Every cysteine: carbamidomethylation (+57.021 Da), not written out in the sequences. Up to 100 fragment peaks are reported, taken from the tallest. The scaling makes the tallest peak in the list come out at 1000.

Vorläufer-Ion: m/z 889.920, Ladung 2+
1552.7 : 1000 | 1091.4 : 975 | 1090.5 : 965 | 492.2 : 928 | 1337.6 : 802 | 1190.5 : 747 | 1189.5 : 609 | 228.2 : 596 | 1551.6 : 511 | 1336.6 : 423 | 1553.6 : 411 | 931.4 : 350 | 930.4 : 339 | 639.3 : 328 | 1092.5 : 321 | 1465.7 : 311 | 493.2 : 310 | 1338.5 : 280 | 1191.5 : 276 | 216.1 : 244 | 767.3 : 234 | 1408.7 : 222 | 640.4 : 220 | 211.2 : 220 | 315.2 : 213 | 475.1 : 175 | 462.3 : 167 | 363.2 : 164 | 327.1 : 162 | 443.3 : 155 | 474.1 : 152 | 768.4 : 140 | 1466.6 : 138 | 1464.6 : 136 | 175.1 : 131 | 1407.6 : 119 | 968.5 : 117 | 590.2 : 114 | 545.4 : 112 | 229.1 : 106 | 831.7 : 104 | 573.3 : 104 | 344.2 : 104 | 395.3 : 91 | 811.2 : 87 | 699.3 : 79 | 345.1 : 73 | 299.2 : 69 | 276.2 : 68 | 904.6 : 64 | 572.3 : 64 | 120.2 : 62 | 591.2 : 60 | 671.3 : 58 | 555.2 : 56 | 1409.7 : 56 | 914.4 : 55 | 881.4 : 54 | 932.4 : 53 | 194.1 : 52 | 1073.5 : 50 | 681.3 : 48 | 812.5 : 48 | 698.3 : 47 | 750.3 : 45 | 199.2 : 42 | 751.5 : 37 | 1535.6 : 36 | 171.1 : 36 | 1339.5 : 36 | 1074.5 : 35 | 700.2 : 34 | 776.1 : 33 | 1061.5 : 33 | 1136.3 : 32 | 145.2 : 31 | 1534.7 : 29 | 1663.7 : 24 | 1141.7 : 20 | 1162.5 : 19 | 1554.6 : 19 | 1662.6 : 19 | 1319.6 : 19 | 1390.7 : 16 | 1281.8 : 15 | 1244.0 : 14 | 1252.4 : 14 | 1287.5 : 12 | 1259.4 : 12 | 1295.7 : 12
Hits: {"VQSGAFVCYQFPGYR": "99%"}
Elemental formula: C82H115N21O22S
Calculated mass: 1777.8246 Da
Explained intensity: 46%
Protein: Beta-crystallin A4 (cryba4, Q52JI7)
Location: 144-158
Organism: Danio rerio
Peak assignments: 175.1 (y1), 395.3 (y3), 492.2 (y4), 639.3 (y5), 767.3 (y6), 930.4 (y7), 1090.5 (y8), 1189.5 (y9), 1336.6 (y10), 1407.6 (y11), 1464.6 (y12), 1551.6 (y13), 228.2 (b2), 315.2 (b3), 443.3 (b5), 590.2 (b6), 1287.5 (b11), 474.1 (y4-H2O), 475.1 (y4-NH3), 750.3 (y6-NH3), 1073.5 (y8-NH3), 1319.6 (y10-NH3), 1534.7 (y13-NH3), 211.2 (b2-NH3), 572.3 (b6-H2O), 573.3 (b6-NH3), 671.3 (b7-H2O), 344.2 (a4), 120.2 (immonium F), 493.2 (y4 13C), 768.4 (y6 13C), 1074.5 (y8-NH3 13C)

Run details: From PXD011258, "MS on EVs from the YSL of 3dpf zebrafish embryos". The sample comes from Danio rerio. Sample details: material: extracellular vesicles. Proteolysis was carried out with trypsin. Instrument = LTQ Orbitrap; fragmentation = HCD. Expect fragment mass errors of up to 0.5 m/z.